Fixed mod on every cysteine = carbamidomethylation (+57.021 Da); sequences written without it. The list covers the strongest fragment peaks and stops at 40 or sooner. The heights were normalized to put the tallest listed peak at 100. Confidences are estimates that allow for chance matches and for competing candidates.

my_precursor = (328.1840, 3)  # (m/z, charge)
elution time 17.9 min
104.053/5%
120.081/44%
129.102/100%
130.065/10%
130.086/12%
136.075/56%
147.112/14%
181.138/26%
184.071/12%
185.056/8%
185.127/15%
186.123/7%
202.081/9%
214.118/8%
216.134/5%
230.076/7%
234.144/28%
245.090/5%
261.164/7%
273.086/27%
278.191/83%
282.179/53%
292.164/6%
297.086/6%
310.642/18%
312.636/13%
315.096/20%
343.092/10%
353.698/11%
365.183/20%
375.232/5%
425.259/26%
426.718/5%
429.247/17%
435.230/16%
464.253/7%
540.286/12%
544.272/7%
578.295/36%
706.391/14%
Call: IYKNVMSK 99%
Modifications: none | Molecular formula: C44H75N11O12S | Calculated monoisotopic mass: 981.5317 Da | Intensity explained: 42% | Bond coverage: 7 of 7 | Source protein: Long-chain-fatty-acid--CoA ligase 4 (ACSL4, O60488) | Location: 381-388
Annotation: 129.10: y(1)-H2O; 136.08: immonium Y; 578.30: y(5); 234.14: y(2); 365.18: y(3); 435.23: y(7)^2+; 147.11: y(1); 706.39: y(6); 130.09: y(1)-NH3; 353.70: y(6)^2+; 464.25: y(4); 104.05: immonium M; 216.13: y(2)-H2O; 426.72: y(7)-NH3^2+

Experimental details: This one is from Homo sapiens. Experimental condition: extract: whole proteome; method: triplex SILAC (light/medium/heavy), basic reversed-phase fractionation, Q Exactive; silac mix: light lenalidomide 1 uM, medium lenalidomide 10 uM, heavy DMSO; fraction: 06. Digest: trypsin. Fragmentation was done with HCD.